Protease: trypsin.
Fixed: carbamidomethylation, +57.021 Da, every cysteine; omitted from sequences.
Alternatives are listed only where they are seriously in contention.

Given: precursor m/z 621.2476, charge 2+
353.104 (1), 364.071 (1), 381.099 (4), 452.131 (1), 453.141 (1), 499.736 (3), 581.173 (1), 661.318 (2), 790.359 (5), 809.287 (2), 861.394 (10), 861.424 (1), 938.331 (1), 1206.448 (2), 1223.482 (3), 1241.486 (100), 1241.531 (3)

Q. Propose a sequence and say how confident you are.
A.
  Y(+79.97)HAEEVEER [almost certain, 99%]

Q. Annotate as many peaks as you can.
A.
y5 661.318
y6 790.359
y7 861.394
y8 2+ 499.736
b2 381.099
b3 452.131
b4 581.173
b6 809.287
b7 938.331
a2 353.104
precursor 1241.486